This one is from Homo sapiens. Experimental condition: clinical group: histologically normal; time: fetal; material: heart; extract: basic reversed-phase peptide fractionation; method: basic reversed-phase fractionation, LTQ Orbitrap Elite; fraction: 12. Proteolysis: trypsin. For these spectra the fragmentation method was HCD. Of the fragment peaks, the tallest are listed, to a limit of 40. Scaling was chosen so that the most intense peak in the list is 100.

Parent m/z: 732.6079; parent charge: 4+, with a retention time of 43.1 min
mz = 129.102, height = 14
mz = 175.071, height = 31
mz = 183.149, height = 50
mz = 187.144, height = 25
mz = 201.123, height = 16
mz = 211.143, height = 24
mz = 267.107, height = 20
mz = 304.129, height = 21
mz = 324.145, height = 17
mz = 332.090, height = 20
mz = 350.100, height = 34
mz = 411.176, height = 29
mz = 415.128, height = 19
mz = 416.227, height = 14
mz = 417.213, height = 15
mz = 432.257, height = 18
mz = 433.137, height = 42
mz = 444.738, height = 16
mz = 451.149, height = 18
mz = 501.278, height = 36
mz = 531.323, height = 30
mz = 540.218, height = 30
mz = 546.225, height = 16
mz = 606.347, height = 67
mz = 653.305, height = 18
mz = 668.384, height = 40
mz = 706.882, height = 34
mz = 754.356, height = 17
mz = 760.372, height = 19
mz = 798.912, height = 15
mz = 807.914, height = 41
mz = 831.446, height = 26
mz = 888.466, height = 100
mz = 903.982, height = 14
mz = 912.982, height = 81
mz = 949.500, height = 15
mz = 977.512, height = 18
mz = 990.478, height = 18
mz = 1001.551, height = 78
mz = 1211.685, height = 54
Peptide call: DSM(ox)TISWHEPLSDGGSPILGYHVERK
ID confidence: firm, 99%
Modified residues: oxidation on M3; Mass error: +3.6 ppm; Explained intensity: 86%; Protein match: Titin (TTN, Q8WZ42); Residues: 22200-22225; Observed mass: 2926.402 Da; Order not shown by the fragments: D1-M3, I5-H8, P10-L11, S12-D13, G14-S16, P17-I18, E24-K26
Peaks accounted for: 432.257: y3 +ERK, 531.323: y4 +V, 668.384: y5 +H, 831.446: y6 +Y, 416.227: y6++, 888.466: y7 +G, 444.738: y7++, 1001.551: y8 +L, 501.278: y8++, 1211.685: y10 +PI, 606.347: y10++, 706.882: y13++ +GGS, 807.914: y15++ +SD, 912.982: y17++ +PL, 977.512: y18++ +E, 350.100: b3 +DSM(ox), 451.149: b4 +T, 129.102: y1-H2O, 798.912: y15-H2O++, 903.982: y17-H2O++, 332.090: b3-H2O, 433.137: b4-H2O, 546.225: b5-H2O, 175.071: a2, 183.149: internal PL-CO, 201.123: internal IS, 211.143: internal PL, 267.107: internal HE, 324.145: internal WH, 411.176: internal SWH, 540.218: internal SWHE